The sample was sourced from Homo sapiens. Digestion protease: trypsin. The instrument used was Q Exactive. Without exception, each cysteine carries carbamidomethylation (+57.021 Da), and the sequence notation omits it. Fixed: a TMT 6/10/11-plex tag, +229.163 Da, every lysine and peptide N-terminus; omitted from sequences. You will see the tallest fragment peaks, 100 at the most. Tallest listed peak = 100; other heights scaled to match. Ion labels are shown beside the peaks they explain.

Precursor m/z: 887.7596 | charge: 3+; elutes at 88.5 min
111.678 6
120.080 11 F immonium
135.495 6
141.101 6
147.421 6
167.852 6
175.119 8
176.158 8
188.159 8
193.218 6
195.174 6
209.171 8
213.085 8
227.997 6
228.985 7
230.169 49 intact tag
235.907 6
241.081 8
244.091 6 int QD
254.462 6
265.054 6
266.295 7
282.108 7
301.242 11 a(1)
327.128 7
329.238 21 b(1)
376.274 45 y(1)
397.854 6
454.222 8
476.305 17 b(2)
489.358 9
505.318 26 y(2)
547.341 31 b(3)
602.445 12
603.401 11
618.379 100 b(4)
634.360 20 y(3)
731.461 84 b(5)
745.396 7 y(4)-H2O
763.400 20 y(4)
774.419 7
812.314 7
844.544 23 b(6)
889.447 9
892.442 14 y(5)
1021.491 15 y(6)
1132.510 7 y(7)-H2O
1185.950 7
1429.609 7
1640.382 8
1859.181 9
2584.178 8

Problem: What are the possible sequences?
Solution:
1. VFAALIQDQS[Phospho]EEEEEEEK [99%]

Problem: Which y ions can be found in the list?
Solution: y1, y2, y3, y4, y5 and y6.